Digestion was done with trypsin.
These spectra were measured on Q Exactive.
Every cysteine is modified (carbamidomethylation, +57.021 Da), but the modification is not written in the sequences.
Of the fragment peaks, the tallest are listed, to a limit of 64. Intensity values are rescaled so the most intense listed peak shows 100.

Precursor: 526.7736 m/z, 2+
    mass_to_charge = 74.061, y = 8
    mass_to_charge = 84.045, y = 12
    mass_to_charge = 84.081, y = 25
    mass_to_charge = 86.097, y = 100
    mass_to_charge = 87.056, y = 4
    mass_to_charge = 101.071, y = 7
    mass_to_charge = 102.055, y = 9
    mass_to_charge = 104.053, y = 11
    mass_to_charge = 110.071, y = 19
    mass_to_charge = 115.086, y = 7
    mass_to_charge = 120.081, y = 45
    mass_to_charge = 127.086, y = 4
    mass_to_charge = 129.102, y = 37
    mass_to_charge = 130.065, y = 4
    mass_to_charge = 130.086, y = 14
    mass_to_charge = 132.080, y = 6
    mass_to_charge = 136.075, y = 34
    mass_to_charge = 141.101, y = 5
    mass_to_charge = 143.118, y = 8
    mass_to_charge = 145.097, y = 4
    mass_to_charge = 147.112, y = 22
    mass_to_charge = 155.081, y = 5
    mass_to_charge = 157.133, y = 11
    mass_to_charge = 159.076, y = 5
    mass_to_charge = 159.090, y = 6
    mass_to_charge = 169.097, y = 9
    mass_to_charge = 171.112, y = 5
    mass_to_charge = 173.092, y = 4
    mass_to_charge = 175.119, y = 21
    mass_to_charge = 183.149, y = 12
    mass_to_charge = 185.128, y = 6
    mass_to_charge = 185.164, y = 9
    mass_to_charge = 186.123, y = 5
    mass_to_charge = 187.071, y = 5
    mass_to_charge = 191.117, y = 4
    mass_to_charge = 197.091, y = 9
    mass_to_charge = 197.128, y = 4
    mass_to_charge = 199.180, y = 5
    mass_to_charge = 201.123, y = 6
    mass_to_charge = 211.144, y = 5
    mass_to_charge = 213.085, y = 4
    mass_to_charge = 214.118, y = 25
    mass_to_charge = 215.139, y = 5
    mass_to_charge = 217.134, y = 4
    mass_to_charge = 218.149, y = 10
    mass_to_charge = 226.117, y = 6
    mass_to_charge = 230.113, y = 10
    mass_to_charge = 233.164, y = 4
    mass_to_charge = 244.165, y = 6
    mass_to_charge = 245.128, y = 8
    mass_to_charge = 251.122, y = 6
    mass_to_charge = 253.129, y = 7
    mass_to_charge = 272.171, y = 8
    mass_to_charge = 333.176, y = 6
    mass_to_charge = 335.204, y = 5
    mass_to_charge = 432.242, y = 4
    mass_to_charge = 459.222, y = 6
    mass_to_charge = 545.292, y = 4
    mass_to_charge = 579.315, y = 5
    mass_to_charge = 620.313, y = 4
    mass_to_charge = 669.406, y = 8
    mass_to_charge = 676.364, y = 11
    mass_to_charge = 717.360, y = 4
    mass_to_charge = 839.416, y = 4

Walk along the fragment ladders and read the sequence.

Precursor (2+) at m/z 526.7736: neutral mass 1051.533 Da.

With water plus a proton (19.018) as the starting point, the y ladder from the C-terminus reads:
y1 147.112: +128.094 = K
y2 218.149: +71.037 = A
y3 333.176: +115.027 = D
y4 432.242: +99.066 = V
y5 579.315: +147.073 = F
y6 676.364: +97.049 = P
Gap from the last y ion to MH+: 376.18 = a gap, not read here

Reading, N- to C-terminus: <gap 376.18>PFVDAK (unresolved stretches are given as masses).

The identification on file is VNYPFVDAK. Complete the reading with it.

Gap 376.18 -> VNY (376.175)
Whole peptide: calculated 1051.534 Da, measured 1051.533.

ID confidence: firm, 99%
Peak identities: 84.081 imm K-NH3, 87.056 imm N, 120.081 imm F, 129.102 y_1-H2O, 130.086 y_1-NH3, 136.075 imm Y, 147.112 y_1, 186.123 a_2, 197.091 b_2-NH3, 201.123 y_2-NH3, 214.118 b_2, 218.149 y_2, 333.176 y_3, 432.242 y_4, 459.222 int. PFVD, 579.315 y_5, 676.364 y_6